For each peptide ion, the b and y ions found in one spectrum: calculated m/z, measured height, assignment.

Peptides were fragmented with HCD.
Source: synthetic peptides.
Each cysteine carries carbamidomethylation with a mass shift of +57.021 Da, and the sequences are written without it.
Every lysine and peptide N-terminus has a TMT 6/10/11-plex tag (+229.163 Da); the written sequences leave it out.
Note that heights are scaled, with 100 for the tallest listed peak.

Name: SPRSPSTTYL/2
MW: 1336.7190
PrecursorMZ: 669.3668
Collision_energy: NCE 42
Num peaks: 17
132.102 20 y1
295.165 65 y2
317.202 100 b1
396.213 6 y3
421.240 17 b6^2
471.764 24 b7^2
522.288 44 b8^2
570.356 18 b3
603.819 24 b9^2
657.388 8 b4
681.345 7 y6
768.377 7 y7
841.473 6 b6
924.479 7 y8
942.521 8 b7
1021.531 34 y9
1043.568 11 b8

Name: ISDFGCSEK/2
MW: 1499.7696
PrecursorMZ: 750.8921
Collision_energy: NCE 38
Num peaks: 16
343.254 44 b1
376.276 53 y1
430.286 17 b2
505.318 13 y2
545.313 100 b3
592.350 20 y3
692.382 13 b4
749.403 11 b5
752.381 13 y4
809.402 26 y5
909.434 11 b6
956.471 46 y6
996.466 8 b7
1071.498 12 y7
1125.508 9 b8
1158.530 32 y8

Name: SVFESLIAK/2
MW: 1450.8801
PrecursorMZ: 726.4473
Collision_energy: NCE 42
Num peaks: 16
317.202 100 b1
376.276 64 y1
416.271 64 b2
447.313 82 y2
560.397 36 y3
563.339 37 b3
673.481 13 y4
692.382 56 b4
760.513 23 y5
779.414 72 b5
889.556 11 y6
892.498 41 b6
1005.582 18 b7
1036.624 13 y7
1076.619 7 b8
1135.692 4 y8

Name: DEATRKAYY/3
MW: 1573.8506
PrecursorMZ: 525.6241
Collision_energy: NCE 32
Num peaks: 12
182.081 18 y1
345.145 14 y2
345.197 37 b1
401.716 13 b5^2
465.274 41 y5^2
474.240 38 b2
515.798 5 y6^2
545.277 25 b3
551.316 62 y7^2
615.838 100 y8^2
646.325 9 b4
773.440 14 y4

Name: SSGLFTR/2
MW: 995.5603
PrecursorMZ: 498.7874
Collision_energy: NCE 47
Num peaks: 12
175.119 79 y1
276.167 11 y2
317.202 14 b1
404.234 16 b2
423.235 6 y3
461.256 100 b3
536.319 3 y4
574.340 67 b4
593.341 7 y5
680.373 8 y6
721.408 8 b5
822.456 5 b6

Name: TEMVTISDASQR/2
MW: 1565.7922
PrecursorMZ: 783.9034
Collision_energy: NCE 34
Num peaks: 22
175.119 25 y1
303.178 4 y2
331.218 14 b1
390.210 3 y3
460.260 29 b2
461.247 100 y4
576.274 3 y5
591.301 22 b3
663.306 7 y6
690.369 26 b4
776.390 8 y7
791.417 25 b5
877.437 18 y8
904.501 14 b6
976.506 11 y9
991.533 6 b7
1106.560 42 b8
1107.546 26 y10
1177.597 7 b9
1236.589 14 y11
1264.629 3 b10
1392.688 3 b11

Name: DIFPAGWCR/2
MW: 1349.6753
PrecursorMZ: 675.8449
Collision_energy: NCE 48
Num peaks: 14
175.119 24 y1
335.150 7 y2
345.197 100 b1
458.281 31 b2
521.229 1 y3
578.250 3 y4
605.350 23 b3
649.287 2 y5
702.402 2 b4
746.340 7 y6
773.440 4 b5
830.461 3 b6
893.409 2 y7
1006.493 5 y8

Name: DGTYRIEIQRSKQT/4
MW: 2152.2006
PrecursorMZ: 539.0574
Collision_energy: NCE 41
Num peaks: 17
120.066 12 y1
345.197 35 b1
402.219 18 b2
411.719 47 b5^2
468.261 6 b6^2
487.939 12 b10^3
488.790 12 y6^2
503.266 82 b3
532.782 100 b7^2
545.333 47 y7^2
589.324 47 b8^2
603.678 53 y13^3
605.382 12 y3
609.854 59 y8^2
653.354 18 b9^2
692.414 18 y4
774.920 6 b11^2